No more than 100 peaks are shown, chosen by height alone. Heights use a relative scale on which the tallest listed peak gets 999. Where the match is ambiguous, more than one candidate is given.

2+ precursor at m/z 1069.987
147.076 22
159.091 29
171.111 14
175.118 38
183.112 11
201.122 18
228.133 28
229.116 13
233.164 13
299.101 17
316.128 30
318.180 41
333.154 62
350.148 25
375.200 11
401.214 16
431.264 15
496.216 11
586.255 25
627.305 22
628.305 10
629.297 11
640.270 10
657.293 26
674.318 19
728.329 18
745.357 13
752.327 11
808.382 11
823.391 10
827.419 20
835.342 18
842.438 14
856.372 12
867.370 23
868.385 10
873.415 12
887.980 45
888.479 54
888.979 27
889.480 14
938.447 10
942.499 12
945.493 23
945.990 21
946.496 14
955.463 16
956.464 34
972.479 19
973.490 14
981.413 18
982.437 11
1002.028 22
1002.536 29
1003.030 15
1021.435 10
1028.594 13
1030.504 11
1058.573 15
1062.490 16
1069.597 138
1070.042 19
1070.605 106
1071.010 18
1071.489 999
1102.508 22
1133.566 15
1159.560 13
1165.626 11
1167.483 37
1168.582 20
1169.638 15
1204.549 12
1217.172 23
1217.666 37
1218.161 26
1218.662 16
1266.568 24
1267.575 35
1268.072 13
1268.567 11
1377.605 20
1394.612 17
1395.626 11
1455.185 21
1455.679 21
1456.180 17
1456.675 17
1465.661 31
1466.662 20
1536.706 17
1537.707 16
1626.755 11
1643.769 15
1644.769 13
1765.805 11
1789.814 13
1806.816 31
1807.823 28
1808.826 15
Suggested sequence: AGVFNNAAQVWNHSFYWQ (prob. 99%)
Mods: none
Elemental formula: C101H131N27O26
Calculated mass: 2137.9759 Da
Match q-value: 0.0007
Measured neutral mass: 2137.959 Da
Stretches of unproven order: A1-V3, H13-F15
Peak identities: 147.076 (y1), 159.091 (immonium W), 228.133 (b3), 316.128 (y2-NH3), 333.154 (y2), 375.200 (b4), 496.216 (y3), 586.255 (b6-NH3), 657.293 (b7-NH3), 674.318 (b7), 728.329 (b8-NH3), 745.357 (b8), 856.372 (b9-NH3), 867.370 (y6), 873.415 (b9), 955.463 (b10-NH3), 972.479 (b10), 973.490 (b10 iso1), 981.413 (y7), 1167.483 (y8), 1266.568 (y9), 1267.575 (y9 iso1), 1268.567 (y9 iso2), 1377.605 (y10-NH3), 1394.612 (y10), 1395.626 (y10 iso1), 1465.661 (y11), 1466.662 (y11 iso1), 1536.706 (y12), 1537.707 (y12 iso1), 1626.755 (b15-NH3), 1643.769 (b15), 1644.769 (b15 iso1), 1789.814 (b16-NH3), 1806.816 (b16), 1807.823 (b16 iso1), 1808.826 (b16 iso2)

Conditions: Digest: trypsin. Spectra from Q Exactive, fragmentation method HCD.